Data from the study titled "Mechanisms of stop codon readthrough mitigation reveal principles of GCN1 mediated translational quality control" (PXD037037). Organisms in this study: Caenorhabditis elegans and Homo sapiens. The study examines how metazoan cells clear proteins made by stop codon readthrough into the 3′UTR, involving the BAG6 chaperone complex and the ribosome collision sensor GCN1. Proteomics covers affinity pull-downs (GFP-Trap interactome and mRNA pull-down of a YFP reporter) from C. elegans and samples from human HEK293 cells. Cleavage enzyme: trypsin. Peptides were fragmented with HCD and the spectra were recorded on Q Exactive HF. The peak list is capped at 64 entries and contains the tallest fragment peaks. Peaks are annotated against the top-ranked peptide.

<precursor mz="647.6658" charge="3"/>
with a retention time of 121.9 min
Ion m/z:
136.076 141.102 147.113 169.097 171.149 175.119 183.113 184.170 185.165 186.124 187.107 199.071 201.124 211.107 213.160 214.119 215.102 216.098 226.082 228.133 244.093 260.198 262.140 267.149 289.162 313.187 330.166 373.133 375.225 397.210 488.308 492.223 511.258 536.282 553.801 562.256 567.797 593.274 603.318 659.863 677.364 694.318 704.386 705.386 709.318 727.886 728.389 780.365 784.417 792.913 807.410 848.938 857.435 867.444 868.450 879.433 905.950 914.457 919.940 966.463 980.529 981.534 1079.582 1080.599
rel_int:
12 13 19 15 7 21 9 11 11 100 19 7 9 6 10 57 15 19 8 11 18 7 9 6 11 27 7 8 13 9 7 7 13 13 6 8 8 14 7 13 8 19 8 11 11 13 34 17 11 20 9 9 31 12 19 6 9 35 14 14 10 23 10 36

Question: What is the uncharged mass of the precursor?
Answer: 1939.976 Da, where the mass equals 3 times (m/z − 1.00728).

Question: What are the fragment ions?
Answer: 175.119: y1 +R, 492.223: y4 +MGE, 593.274: y5 +T, 694.318: y6 +T, 807.410: y7 +L, 603.318: y10²⁺ +REL, 659.863: y11²⁺ +L, 728.389: y12²⁺ +H, 792.913: y13²⁺ +E, 857.435: y14²⁺ +E, 914.457: y15²⁺ +N, 228.133: b2 +LN, 511.258: b8²⁺, 567.797: b9²⁺ +L, 905.950: y15-NH3²⁺, 211.107: b2-NH3, 373.133: NEE internal

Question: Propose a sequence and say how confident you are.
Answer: LNEEHLRELLTTMGER (confidence 99%)
Probable second peptide in the scan: DVLSVAFSADNR (2+, m/z 647.33): 215.102: b2, 289.162: y2, 562.256: y5, 780.365: y7, 879.433: y8, 966.463: y9